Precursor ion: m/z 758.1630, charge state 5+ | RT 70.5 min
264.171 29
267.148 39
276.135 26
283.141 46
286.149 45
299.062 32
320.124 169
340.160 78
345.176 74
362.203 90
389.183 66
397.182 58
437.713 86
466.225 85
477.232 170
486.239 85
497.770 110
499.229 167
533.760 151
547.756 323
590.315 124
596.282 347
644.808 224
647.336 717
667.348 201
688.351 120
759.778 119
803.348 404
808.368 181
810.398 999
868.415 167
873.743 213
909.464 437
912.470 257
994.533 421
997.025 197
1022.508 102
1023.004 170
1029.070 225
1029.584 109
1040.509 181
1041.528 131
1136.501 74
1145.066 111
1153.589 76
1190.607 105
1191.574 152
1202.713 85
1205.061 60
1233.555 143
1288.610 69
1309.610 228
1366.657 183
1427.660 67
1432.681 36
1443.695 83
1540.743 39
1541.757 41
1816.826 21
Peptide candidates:
#1 YGPQYGHPPPPPPPPDYGPH(+15.99)ADSPVLMVYGLDQSK (25%)
#2 YGPQYGHPPPPPPPPDYGPHADSPVLM(+15.99)VYGLDQSK (25%)
#3 YGPQYGHPPPPPPPPDYGP(+15.99)HADSPVLMVYGLDQSK (10%)
#4 YGPQYGHPPPPPP(+15.99)PPDYGPHADSPVLMVYGLDQSK (10%)
The fragments leave the site open.
Neutral mass: 3785.779 Da
Peak identities (top candidate): {"283.14": "int(GPQ)", "345.18": "y3-NH3", "362.20": "y3", "389.18": "int(PQY)", "477.23": "y4", "499.23": "b9^2+", "547.76": "b10^2+", "590.32": "y5", "596.28": "b11^2+", "644.81": "b12^2+", "647.34": "y6", "803.35": "b7", "810.40": "y7", "909.46": "y8", "1040.51": "y9", "1153.59": "y10", "1288.61": "b12"}

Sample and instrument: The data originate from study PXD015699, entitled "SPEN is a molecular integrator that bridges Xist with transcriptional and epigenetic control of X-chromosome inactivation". The sample under study is from Mus musculus. Conditions of this sample: material: nuclear extract; extract: GFP-trap immunoprecipitate. Digestion enzyme: trypsin. Instrument: Q Exactive HF-X, HCD.